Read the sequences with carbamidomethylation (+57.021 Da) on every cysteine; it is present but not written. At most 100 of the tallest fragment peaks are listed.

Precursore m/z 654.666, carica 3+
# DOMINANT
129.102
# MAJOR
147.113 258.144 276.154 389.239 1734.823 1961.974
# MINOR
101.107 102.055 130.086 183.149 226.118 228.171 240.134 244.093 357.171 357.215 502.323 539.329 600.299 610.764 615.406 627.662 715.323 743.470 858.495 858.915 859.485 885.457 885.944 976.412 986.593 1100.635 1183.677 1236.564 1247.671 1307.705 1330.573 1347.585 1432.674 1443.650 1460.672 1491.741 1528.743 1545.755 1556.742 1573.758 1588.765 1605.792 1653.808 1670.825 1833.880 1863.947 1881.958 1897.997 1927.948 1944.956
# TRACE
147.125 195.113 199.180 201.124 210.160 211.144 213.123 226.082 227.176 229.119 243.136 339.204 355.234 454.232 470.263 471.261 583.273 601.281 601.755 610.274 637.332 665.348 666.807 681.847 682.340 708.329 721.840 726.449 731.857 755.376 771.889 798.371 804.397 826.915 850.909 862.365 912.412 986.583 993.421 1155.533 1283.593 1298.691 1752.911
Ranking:
- KVENEDM(ox)NKDQILLEK [99%]
Calculated monoisotopic mass: 1960.9776 Da
Bonds covered: 15 of 15
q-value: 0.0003
Neutral mass: 1960.976 Da
Residues whose order the peaks leave open: none
What each peak is: a1 = 101.107 | immonium E = 102.055 | y1-H2O = 129.102 | y1-NH3 = 130.086 | y1 = 147.113 | internal IL-CO = 199.180 | internal VE-CO = 201.124 | b2-H2O = 210.160 | b2-NH3 = 211.144 | internal EN-H2O = 226.082 | internal IL = 227.176 | b2 = 228.171 | internal VE = 229.119 | internal LE = 243.136 | internal EN = 244.093 | y2-H2O = 258.144 | y2 = 276.154 | b3-H2O = 339.204 | internal QIL = 355.234 | b3 = 357.215 | y3 = 389.239 | b4-NH3 = 454.232 | internal DQIL = 470.263 | b4 = 471.261 | y4 = 502.323 | b5-NH3 = 583.273 | b5 = 600.299 | b10-NH3++ = 601.755 | b10++ = 610.274 | y5 = 615.406 | y11++ = 681.847 | b6 = 715.323 | b12-H2O++ = 721.840 | y6-NH3 = 726.449 | y6 = 743.470 | y7 = 858.495 | y14-H2O++ = 858.915 | b7 = 862.365 | b8-CH4SO = 912.412 | b8 = 976.412 | y8 = 986.583 | y9 = 1100.635 | b10-CH4SO = 1155.533 | y10-CH4SO = 1183.677 | y10 = 1247.671 | b11-CH4SO = 1283.593 | y11-CH4SO = 1298.691 | b11-NH3 = 1330.573 | b11 = 1347.585 | a12 = 1432.674 | b12-NH3 = 1443.650 | b12 = 1460.672 | y12 = 1491.741 | a13 = 1545.755 | b13-NH3 = 1556.742 | b13 = 1573.758 | y13-NH3 = 1588.765 | y13 = 1605.792 | y14-CH4SO = 1670.825 | y14 = 1734.823 | y15 = 1833.880

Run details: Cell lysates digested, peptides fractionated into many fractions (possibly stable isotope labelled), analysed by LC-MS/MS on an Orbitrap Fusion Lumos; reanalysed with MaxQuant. The sample: material: cells. The digestion used trypsin. Note that the instrument was Orbitrap Fusion Lumos.